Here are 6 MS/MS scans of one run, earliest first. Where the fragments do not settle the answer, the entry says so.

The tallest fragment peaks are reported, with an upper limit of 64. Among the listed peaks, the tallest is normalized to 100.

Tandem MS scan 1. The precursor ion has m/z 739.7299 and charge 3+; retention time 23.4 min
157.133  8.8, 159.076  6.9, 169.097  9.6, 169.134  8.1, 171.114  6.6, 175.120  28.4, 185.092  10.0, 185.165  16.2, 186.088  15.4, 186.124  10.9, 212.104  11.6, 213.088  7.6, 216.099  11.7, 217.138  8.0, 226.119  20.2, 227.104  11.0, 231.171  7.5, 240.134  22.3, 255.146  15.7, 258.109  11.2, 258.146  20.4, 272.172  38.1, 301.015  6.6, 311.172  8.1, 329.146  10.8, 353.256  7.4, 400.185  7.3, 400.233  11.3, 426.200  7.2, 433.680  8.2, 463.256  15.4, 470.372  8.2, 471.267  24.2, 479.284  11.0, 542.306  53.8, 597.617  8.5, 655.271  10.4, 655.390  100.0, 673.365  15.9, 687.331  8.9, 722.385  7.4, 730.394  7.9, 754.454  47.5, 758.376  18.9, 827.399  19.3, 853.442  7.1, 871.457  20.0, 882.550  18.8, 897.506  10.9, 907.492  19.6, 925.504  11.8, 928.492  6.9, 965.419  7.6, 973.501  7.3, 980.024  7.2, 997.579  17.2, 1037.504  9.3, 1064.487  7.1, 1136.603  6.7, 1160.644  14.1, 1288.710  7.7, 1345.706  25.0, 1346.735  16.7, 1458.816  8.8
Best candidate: KETAQEAIGQYDKVLAAQPR with an M+1 precursor (0.99)
Modified residues: none
Monoisotopic mass: 2215.1597 Da
Intensity explained: 63%
Neutral mass: 2216.168 Da (M+1 peak)
Residues whose order the peaks leave open: K1-E2, T3-E6
Marked peaks:
157.133  8.8 [unknown], 159.076  6.9 [unknown], 169.097  9.6 [unknown], 169.134  8.1 [unknown], 171.114  6.6 [int(IG)], 175.120  28.4 [y1], 185.092  10.0 [unknown], 185.165  16.2 [unknown], 186.088  15.4 [int(GQ)], 186.124  10.9 [unknown], 212.104  11.6 [unknown], 213.088  7.6 [unknown], 216.099  11.7 [unknown], 217.138  8.0 [unknown], 226.119  20.2 [int(QP)], 227.104  11.0 [unknown], 231.171  7.5 [unknown], 240.134  22.3 [b2-H2O], 255.146  15.7 [y2-NH3], 258.109  11.2 [int(QE)], 258.146  20.4 [b2], 272.172  38.1 [y2], 301.015  6.6 [unknown], 311.172  8.1 [unknown], 329.146  10.8 [int(AQE)], 353.256  7.4 [unknown], 400.185  7.3 [int(AQEA)], 400.233  11.3 [y3], 426.200  7.2 [unknown], 433.680  8.2 [unknown], 463.256  15.4 [unknown], 470.372  8.2 [unknown], 471.267  24.2 [y4], 479.284  11.0 [unknown], 542.306  53.8 [y5], 597.617  8.5 [unknown], 655.271  10.4 [unknown], 655.390  100.0 [y6], 673.365  15.9 [y12++], 687.331  8.9 [b6], 722.385  7.4 [unknown], 730.394  7.9 [unknown], 754.454  47.5 [y7], 758.376  18.9 [b7], 827.399  19.3 [unknown], 853.442  7.1 [b8-H2O], 871.457  20.0 [b8], 882.550  18.8 [y8], 897.506  10.9 [unknown], 907.492  19.6 [unknown], 925.504  11.8 [unknown], 928.492  6.9 [unknown], 965.419  7.6 [unknown], 973.501  7.3 [unknown], 980.024  7.2 [y18++], 997.579  17.2 [y9], 1037.504  9.3 [unknown], 1064.487  7.1 [unknown], 1136.603  6.7 [unknown], 1160.644  14.1 [y10], 1288.710  7.7 [y11], 1345.706  25.0 [y12], 1346.735  16.7 [unknown], 1458.816  8.8 [y13]

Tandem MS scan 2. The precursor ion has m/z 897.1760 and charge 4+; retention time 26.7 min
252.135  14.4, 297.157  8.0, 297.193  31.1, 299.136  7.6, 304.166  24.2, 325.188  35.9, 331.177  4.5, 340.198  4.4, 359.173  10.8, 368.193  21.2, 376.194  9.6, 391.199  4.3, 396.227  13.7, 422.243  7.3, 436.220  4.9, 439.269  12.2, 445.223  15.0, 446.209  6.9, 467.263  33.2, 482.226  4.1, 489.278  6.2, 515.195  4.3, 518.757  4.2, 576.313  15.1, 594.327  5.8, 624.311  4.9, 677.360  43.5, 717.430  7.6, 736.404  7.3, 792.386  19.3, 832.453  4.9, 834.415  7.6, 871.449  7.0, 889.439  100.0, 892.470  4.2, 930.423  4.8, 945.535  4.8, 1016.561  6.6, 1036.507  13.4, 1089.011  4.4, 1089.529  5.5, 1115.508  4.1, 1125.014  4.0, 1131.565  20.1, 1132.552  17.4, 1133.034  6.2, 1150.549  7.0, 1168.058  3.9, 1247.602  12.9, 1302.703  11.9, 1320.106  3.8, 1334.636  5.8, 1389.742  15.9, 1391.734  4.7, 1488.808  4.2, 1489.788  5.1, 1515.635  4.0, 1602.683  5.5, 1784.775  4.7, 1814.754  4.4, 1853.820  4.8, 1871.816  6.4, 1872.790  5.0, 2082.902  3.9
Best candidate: AAPGAVPTAPDGMNASGSEGREAGVSPNFPDTSLSNR with an M+1 precursor (0.85); alternatively AAPGAVPTAPDGMN(+0.98)ASGSEGREAGVSPNFPDTSLSNR (0.05)
Either deamidation, or the instrument picked a heavier isotope.
Modified residues: none
Monoisotopic mass: 3583.6598 Da
Intensity explained: 59%
Neutral mass: 3584.675 Da (M+1 peak)
Residues whose order the peaks leave open: A1-G4, P7-A9, P10-N14, A15-S16, G17-V25, S35-R37
Marked peaks for the first candidate:
252.135  14.4 [unknown], 297.157  8.0 [b4], 297.193  31.1 [unknown], 299.136  7.6 [int(SPN)], 304.166  24.2 [unknown], 325.188  35.9 [int(PGAV)], 331.177  4.5 [unknown], 340.198  4.4 [a5], 359.173  10.8 [int(PNF)], 368.193  21.2 [b5], 376.194  9.6 [y3], 391.199  4.3 [unknown], 396.227  13.7 [unknown], 422.243  7.3 [int(PGAVP)], 436.220  4.9 [y8-H2O++], 439.269  12.2 [a6], 445.223  15.0 [y8++], 446.209  6.9 [unknown], 467.263  33.2 [b6], 482.226  4.1 [int(PTAPD)], 489.278  6.2 [y4], 515.195  4.3 [int(PDGMN)], 518.757  4.2 [y9++], 576.313  15.1 [y5], 594.327  5.8 [unknown], 624.311  4.9 [y11++], 677.360  43.5 [y6], 717.430  7.6 [unknown], 736.404  7.3 [b9], 792.386  19.3 [y7], 832.453  4.9 [unknown], 834.415  7.6 [unknown], 871.449  7.0 [unknown], 889.439  100.0 [y8], 892.470  4.2 [unknown], 930.423  4.8 [unknown], 945.535  4.8 [unknown], 1016.561  6.6 [unknown], 1036.507  13.4 [y9], 1089.011  4.4 [y21++], 1089.529  5.5 [unknown], 1115.508  4.1 [unknown], 1125.014  4.0 [unknown], 1131.565  20.1 [unknown], 1132.552  17.4 [unknown], 1133.034  6.2 [unknown], 1150.549  7.0 [y10], 1168.058  3.9 [y23++], 1247.602  12.9 [y11], 1302.703  11.9 [unknown], 1320.106  3.8 [unknown], 1334.636  5.8 [y12], 1389.742  15.9 [unknown], 1391.734  4.7 [unknown], 1488.808  4.2 [unknown], 1489.788  5.1 [unknown], 1515.635  4.0 [unknown], 1602.683  5.5 [unknown], 1784.775  4.7 [unknown], 1814.754  4.4 [unknown], 1853.820  4.8 [unknown], 1871.816  6.4 [unknown], 1872.790  5.0 [unknown], 2082.902  3.9 [unknown]

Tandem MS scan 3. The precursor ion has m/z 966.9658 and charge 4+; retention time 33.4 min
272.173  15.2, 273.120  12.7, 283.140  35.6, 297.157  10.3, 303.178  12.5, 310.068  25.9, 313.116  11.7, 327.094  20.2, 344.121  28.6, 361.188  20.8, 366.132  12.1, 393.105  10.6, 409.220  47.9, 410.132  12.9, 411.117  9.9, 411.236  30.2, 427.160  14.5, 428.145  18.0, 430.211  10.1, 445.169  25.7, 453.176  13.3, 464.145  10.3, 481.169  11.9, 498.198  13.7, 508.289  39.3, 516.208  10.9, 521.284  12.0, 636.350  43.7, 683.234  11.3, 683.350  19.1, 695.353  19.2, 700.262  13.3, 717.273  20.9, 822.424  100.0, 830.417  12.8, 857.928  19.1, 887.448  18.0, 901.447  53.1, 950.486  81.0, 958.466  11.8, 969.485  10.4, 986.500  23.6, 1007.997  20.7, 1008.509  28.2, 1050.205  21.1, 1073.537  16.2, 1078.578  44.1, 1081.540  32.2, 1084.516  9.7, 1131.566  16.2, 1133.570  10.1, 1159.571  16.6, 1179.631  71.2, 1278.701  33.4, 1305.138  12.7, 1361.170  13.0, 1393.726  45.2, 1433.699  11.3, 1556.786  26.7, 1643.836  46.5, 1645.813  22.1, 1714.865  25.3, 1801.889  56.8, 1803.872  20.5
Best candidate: NNDTANSPGQKQGSFGVFNVSASYDVTKQWQVYAR with an M+1 precursor (0.55); alternatively NNDTANSPGQKQ(+0.98)GSFGVFNVSASYDVTKQWQVYAR (0.10); alternatively NNDTAN(+0.98)SPGQKQGSFGVFNVSASYDVTKQWQVYAR (0.10); alternatively NNDTANSPGQ(+0.98)KQGSFGVFNVSASYDVTKQWQVYAR (0.10)
Neutral mass: 3863.834 Da (M+1 peak)
Marked peaks for the first candidate:
272.173  15.2 [unknown], 273.120  12.7 [int(ANS)], 283.140  35.6 [int(PGQ)], 297.157  10.3 [unknown], 303.178  12.5 [unknown], 310.068  25.9 [unknown], 313.116  11.7 [unknown], 327.094  20.2 [b3-NH3], 344.121  28.6 [b3], 361.188  20.8 [int(VFN)], 366.132  12.1 [int(SYD)], 393.105  10.6 [unknown], 409.220  47.9 [y3], 410.132  12.9 [unknown], 411.117  9.9 [unknown], 411.236  30.2 [int(PGQK)], 427.160  14.5 [b4-H2O], 428.145  18.0 [b4-NH3], 430.211  10.1 [unknown], 445.169  25.7 [b4], 453.176  13.3 [unknown], 464.145  10.3 [unknown], 481.169  11.9 [unknown], 498.198  13.7 [b5-H2O], 508.289  39.3 [y4], 516.208  10.9 [b5], 521.284  12.0 [unknown], 636.350  43.7 [y5], 683.234  11.3 [unknown], 683.350  19.1 [unknown], 695.353  19.2 [unknown], 700.262  13.3 [b7-NH3], 717.273  20.9 [b7], 822.424  100.0 [y6], 830.417  12.8 [unknown], 857.928  19.1 [y14++], 887.448  18.0 [unknown], 901.447  53.1 [y15++], 950.486  81.0 [y7], 958.466  11.8 [unknown], 969.485  10.4 [unknown], 986.500  23.6 [unknown], 1007.997  20.7 [y17++], 1008.509  28.2 [unknown], 1050.205  21.1 [unknown], 1073.537  16.2 [unknown], 1078.578  44.1 [y8], 1081.540  32.2 [y18++], 1084.516  9.7 [unknown], 1131.566  16.2 [unknown], 1133.570  10.1 [unknown], 1159.571  16.6 [y20++], 1179.631  71.2 [y9], 1278.701  33.4 [y10], 1305.138  12.7 [y23++], 1361.170  13.0 [unknown], 1393.726  45.2 [y11], 1433.699  11.3 [unknown], 1556.786  26.7 [y12], 1643.836  46.5 [y13], 1645.813  22.1 [unknown], 1714.865  25.3 [y14], 1801.889  56.8 [y15], 1803.872  20.5 [unknown]

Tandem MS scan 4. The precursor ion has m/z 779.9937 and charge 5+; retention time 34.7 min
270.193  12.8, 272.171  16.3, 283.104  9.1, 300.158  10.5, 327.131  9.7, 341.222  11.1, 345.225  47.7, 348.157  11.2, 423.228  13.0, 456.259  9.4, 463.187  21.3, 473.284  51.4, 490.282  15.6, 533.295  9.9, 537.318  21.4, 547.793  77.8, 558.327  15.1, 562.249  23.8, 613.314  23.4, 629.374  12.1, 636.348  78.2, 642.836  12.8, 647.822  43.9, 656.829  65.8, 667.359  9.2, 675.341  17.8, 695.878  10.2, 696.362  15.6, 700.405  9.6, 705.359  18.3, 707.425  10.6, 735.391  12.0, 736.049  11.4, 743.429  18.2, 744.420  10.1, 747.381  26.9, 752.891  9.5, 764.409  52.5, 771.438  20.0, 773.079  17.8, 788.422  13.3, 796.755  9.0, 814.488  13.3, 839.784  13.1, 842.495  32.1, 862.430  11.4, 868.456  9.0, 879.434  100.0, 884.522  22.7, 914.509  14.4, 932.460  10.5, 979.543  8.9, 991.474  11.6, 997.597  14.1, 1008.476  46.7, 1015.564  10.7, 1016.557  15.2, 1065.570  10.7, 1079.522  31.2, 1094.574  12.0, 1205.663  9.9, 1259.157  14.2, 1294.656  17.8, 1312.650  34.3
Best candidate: LRPYVNVHDMSPPIDELRALAEQGNAEDQYQLGR with an M+1 precursor (0.95)
Modified residues: none
Monoisotopic mass: 3893.9119 Da
Intensity explained: 67%
Neutral mass: 3894.932 Da (M+1 peak)
Residues whose order the peaks leave open: L1-R2, P3-V5, P13-E16, L17-A19, Q23-N25, L32-R34
Marked peaks:
270.193  12.8 [b2], 272.171  16.3 [unknown], 283.104  9.1 [unknown], 300.158  10.5 [unknown], 327.131  9.7 [unknown], 341.222  11.1 [unknown], 345.225  47.7 [y3], 348.157  11.2 [unknown], 423.228  13.0 [int(PPID)], 456.259  9.4 [y4-NH3], 463.187  21.3 [unknown], 473.284  51.4 [y4], 490.282  15.6 [b8++], 533.295  9.9 [unknown], 537.318  21.4 [unknown], 547.793  77.8 [b9++], 558.327  15.1 [unknown], 562.249  23.8 [unknown], 613.314  23.4 [b10++], 629.374  12.1 [b5], 636.348  78.2 [y5], 642.836  12.8 [unknown], 647.822  43.9 [b11-H2O++], 656.829  65.8 [b11++], 667.359  9.2 [unknown], 675.341  17.8 [unknown], 695.878  10.2 [unknown], 696.362  15.6 [unknown], 700.405  9.6 [unknown], 705.359  18.3 [b12++], 707.425  10.6 [unknown], 735.391  12.0 [b19+++], 736.049  11.4 [unknown], 743.429  18.2 [b6], 744.420  10.1 [unknown], 747.381  26.9 [y6-NH3], 752.891  9.5 [unknown], 764.409  52.5 [y6], 771.438  20.0 [unknown], 773.079  17.8 [b20+++], 788.422  13.3 [unknown], 796.755  9.0 [b21+++], 814.488  13.3 [unknown], 839.784  13.1 [b22+++], 842.495  32.1 [b7], 862.430  11.4 [unknown], 868.456  9.0 [unknown], 879.434  100.0 [y7], 884.522  22.7 [unknown], 914.509  14.4 [unknown], 932.460  10.5 [b16++], 979.543  8.9 [b8], 991.474  11.6 [unknown], 997.597  14.1 [unknown], 1008.476  46.7 [y8], 1015.564  10.7 [unknown], 1016.557  15.2 [unknown], 1065.570  10.7 [unknown], 1079.522  31.2 [y9], 1094.574  12.0 [b9], 1205.663  9.9 [unknown], 1259.157  14.2 [b22++], 1294.656  17.8 [b11-H2O], 1312.650  34.3 [b11]

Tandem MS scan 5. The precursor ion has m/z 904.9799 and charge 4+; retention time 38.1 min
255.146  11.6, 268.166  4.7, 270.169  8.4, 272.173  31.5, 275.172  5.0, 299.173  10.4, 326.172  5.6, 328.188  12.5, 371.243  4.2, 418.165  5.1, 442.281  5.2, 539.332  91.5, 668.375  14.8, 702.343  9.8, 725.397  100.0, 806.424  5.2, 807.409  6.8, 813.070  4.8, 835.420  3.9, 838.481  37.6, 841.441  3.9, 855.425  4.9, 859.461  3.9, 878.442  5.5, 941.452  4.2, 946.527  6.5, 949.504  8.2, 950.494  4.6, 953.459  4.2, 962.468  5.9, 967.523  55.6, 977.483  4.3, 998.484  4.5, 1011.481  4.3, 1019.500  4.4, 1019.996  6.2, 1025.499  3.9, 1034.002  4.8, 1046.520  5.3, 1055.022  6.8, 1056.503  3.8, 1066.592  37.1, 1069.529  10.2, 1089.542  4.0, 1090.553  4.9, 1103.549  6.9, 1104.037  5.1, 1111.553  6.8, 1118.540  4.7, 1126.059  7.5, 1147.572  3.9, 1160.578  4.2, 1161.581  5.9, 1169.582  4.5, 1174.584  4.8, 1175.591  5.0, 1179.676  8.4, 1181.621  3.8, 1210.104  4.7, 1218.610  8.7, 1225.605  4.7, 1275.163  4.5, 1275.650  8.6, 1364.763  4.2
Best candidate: VLDPLMHQLRNDEFKDDAINALVELGEPAVPR with an M+2 precursor (0.98)
Modified residues: none
Monoisotopic mass: 3613.8563 Da
Intensity explained: 74%
Neutral mass: 3615.890 Da (M+2 peak)
Residues whose order the peaks leave open: V1-D3, P4-H7, Q8-D17, N20-A21, P31-R32
Marked peaks:
255.146  11.6 [y2-NH3], 268.166  4.7 [int(PAV)], 270.169  8.4 [y5++], 272.173  31.5 [y2], 275.172  5.0 [unknown], 299.173  10.4 [int(AIN)], 326.172  5.6 [int(LDP)], 328.188  12.5 [b3], 371.243  4.2 [y3], 418.165  5.1 [unknown], 442.281  5.2 [y4], 539.332  91.5 [y5], 668.375  14.8 [y6], 702.343  9.8 [unknown], 725.397  100.0 [y7], 806.424  5.2 [b7], 807.409  6.8 [unknown], 813.070  4.8 [unknown], 835.420  3.9 [unknown], 838.481  37.6 [y8], 841.441  3.9 [unknown], 855.425  4.9 [unknown], 859.461  3.9 [unknown], 878.442  5.5 [unknown], 941.452  4.2 [unknown], 946.527  6.5 [unknown], 949.504  8.2 [y9-H2O], 950.494  4.6 [y9-NH3], 953.459  4.2 [unknown], 962.468  5.9 [unknown], 967.523  55.6 [y9], 977.483  4.3 [unknown], 998.484  4.5 [unknown], 1011.481  4.3 [unknown], 1019.500  4.4 [unknown], 1019.996  6.2 [unknown], 1025.499  3.9 [b17-NH3++], 1034.002  4.8 [b17++], 1046.520  5.3 [unknown], 1055.022  6.8 [unknown], 1056.503  3.8 [unknown], 1066.592  37.1 [y10], 1069.529  10.2 [b18++], 1089.542  4.0 [unknown], 1090.553  4.9 [unknown], 1103.549  6.9 [unknown], 1104.037  5.1 [unknown], 1111.553  6.8 [unknown], 1118.540  4.7 [unknown], 1126.059  7.5 [b19++], 1147.572  3.9 [unknown], 1160.578  4.2 [unknown], 1161.581  5.9 [unknown], 1169.582  4.5 [unknown], 1174.584  4.8 [b20-NH3++], 1175.591  5.0 [unknown], 1179.676  8.4 [y11], 1181.621  3.8 [unknown], 1210.104  4.7 [b21-NH3++], 1218.610  8.7 [b21++], 1225.605  4.7 [unknown], 1275.163  4.5 [b22++], 1275.650  8.6 [y23-H2O++], 1364.763  4.2 [y13]

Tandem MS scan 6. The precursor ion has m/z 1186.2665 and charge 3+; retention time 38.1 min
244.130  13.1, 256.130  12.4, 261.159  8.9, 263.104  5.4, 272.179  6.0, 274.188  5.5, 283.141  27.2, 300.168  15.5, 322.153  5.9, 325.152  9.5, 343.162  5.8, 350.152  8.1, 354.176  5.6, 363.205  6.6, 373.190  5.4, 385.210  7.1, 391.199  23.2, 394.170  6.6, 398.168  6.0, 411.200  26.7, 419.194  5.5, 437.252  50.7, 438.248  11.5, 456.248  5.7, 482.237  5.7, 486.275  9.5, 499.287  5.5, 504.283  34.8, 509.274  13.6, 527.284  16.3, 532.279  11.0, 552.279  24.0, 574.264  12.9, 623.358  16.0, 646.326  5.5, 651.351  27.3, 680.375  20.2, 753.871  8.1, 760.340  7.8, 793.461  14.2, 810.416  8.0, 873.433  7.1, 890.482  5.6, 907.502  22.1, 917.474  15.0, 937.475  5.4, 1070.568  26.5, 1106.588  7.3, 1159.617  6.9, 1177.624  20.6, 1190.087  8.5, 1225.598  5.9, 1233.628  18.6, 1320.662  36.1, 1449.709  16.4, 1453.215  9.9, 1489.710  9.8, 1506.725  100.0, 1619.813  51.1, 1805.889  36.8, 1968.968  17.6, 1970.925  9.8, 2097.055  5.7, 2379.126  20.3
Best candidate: FIKDFPGTSLAPNAQYWLGESYYNLKDYVR with an M+1 precursor (0.99)
Modified residues: none
Monoisotopic mass: 3554.7511 Da
Intensity explained: 83%
Neutral mass: 3555.778 Da (M+1 peak)
Residues whose order the peaks leave open: F1-I2, K3-D4, P6-L10, P12-Q15, V29-R30
Marked peaks:
244.130  13.1 [b4-NH3++], 256.130  12.4 [int(PGT)], 261.159  8.9 [b2], 263.104  5.4 [int(DF)], 272.179  6.0 [unknown], 274.188  5.5 [y2], 283.141  27.2 [int(APN)], 300.168  15.5 [unknown], 322.153  5.9 [int(YW-CO)], 325.152  9.5 [unknown], 343.162  5.8 [int(PGTS)], 350.152  8.1 [int(YW)], 354.176  5.6 [int(APNA)], 363.205  6.6 [unknown], 373.190  5.4 [unknown], 385.210  7.1 [unknown], 391.199  23.2 [int(KDF)], 394.170  6.6 [unknown], 398.168  6.0 [unknown], 411.200  26.7 [int(PNAQ)], 419.194  5.5 [unknown], 437.252  50.7 [y3], 438.248  11.5 [unknown], 456.248  5.7 [int(PGTSL)], 482.237  5.7 [unknown], 486.275  9.5 [b4-H2O], 499.287  5.5 [unknown], 504.283  34.8 [b4], 509.274  13.6 [unknown], 527.284  16.3 [int(PGTSLA)], 532.279  11.0 [unknown], 552.279  24.0 [y4], 574.264  12.9 [int(PNAQY)], 623.358  16.0 [a5], 646.326  5.5 [unknown], 651.351  27.3 [b5], 680.375  20.2 [y5], 753.871  8.1 [y12++], 760.340  7.8 [int(PNAQYW)], 793.461  14.2 [y6], 810.416  8.0 [y13++], 873.433  7.1 [unknown], 890.482  5.6 [y7-NH3], 907.502  22.1 [y7], 917.474  15.0 [unknown], 937.475  5.4 [unknown], 1070.568  26.5 [y8], 1106.588  7.3 [b10], 1159.617  6.9 [b11-H2O], 1177.624  20.6 [b11], 1190.087  8.5 [y19++], 1225.598  5.9 [y20++], 1233.628  18.6 [y9], 1320.662  36.1 [y10], 1449.709  16.4 [y11], 1453.215  9.9 [y25++], 1489.710  9.8 [y12-NH3], 1506.725  100.0 [y12], 1619.813  51.1 [y13], 1805.889  36.8 [y14], 1968.968  17.6 [y15], 1970.925  9.8 [unknown], 2097.055  5.7 [unknown], 2379.126  20.3 [y19]

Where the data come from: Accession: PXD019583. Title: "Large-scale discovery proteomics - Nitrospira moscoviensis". Sampled organism(s): Nitrospira moscoviensis. Recorded for this sample: strain: M-1; genome: NZ_CP011801.1; material: cells; medium: NOB mineral salts medium with nitrite; setting: membrane bioreactor, steady state; extract: membrane protein fraction (DDM solubilised). Protease for the digest: trypsin. For these measurements the instrument was Q Exactive.